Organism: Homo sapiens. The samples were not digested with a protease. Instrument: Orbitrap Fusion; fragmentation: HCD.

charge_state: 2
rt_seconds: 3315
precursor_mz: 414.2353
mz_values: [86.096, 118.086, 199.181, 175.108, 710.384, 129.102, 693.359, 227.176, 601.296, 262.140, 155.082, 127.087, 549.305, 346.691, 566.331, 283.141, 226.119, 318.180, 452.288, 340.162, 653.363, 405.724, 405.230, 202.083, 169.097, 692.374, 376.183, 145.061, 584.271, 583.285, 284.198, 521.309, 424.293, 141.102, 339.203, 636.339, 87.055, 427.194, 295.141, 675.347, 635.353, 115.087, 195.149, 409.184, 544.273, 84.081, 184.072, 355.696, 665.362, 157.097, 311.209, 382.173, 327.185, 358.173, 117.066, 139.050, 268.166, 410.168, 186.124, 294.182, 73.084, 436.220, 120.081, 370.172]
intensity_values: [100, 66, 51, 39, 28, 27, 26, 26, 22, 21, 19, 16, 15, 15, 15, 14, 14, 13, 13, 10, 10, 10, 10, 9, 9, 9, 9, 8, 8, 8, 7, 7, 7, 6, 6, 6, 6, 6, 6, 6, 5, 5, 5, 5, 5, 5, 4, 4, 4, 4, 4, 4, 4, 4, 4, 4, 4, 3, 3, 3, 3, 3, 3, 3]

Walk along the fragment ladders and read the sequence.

The precursor m/z of 414.2353 at charge 2+ translates to a neutral mass of 826.456 Da.

Beginning at water plus a proton (19.018), read the y ions from the C-terminus:
y1 118.086: +99.068 = V
y2 175.108: +57.022 = G
y3 262.140: +87.032 = S
y4 376.183: +114.043 = N
y6 544.273: +168.090 = perhaps A + P (order unknown)
y7 601.296: +57.023 = G
Going from the last y ion to the whole peptide (MH+): 226.17 = tentatively L/I + L/I

We read the b series from the N-terminus, starting from a proton (1.007):
b2 227.176: +226.169 = tentatively L/I + L/I
b3 284.198: +57.022 = G
b5 452.288: +168.090 = perhaps A + P (order unknown)
b6 566.331: +114.043 = N
b7 653.363: +87.032 = S
b8 710.384: +57.021 = G
Delta (MH+ - H2O - last b): 99.07 = V

Together the steps give [226.169 Da]G[168.090 Da]NSGV, with each open stretch written as its mass.

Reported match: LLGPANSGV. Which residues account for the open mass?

226.169 Da is LL, whose residues add up to 226.168.
168.090 Da is PA, whose residues add up to 168.090.
Total: 826.455 Da calculated, 826.456 Da from the precursor.

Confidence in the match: 99%
Identified fragments: {"y(1)": 118.086, "y(2)": 175.108, "y(3)": 262.140, "y(4)": 376.183, "y(6)": 544.273, "y(7)": 601.296, "b(2)": 227.176, "b(3)": 284.198, "b(5)": 452.288, "b(6)": 566.331, "b(7)": 653.363, "b(8)": 710.384, "y(2)-H2O": 157.097, "y(4)-H2O": 358.173, "y(7)-H2O": 583.285, "y(7)-NH3": 584.271, "b(6)-NH3": 549.305, "b(7)-H2O": 635.353, "b(7)-NH3": 636.339, "b(8)-H2O": 692.374, "b(8)-NH3": 693.359, "a(2)": 199.181, "a(5)": 424.293, "precursor-H2O²⁺": 405.230, "precursor-NH3²⁺": 405.724, "internal-SG-CO": 117.066, "internal-GP-CO": 127.087, "internal-PA-CO": 141.102, "internal-SG": 145.061, "internal-GP": 155.082, "internal-PA": 169.097, "internal-NS-H2O": 184.072, "internal-NS": 202.083, "internal-GPA": 226.119, "internal-LGP": 268.166, "internal-PAN": 283.141, "internal-LGPA": 339.203, "internal-GPAN": 340.162, "internal-PANS": 370.172, "internal-PANSG": 427.194, "imm(L/I)": 86.096, "imm(N)": 87.055}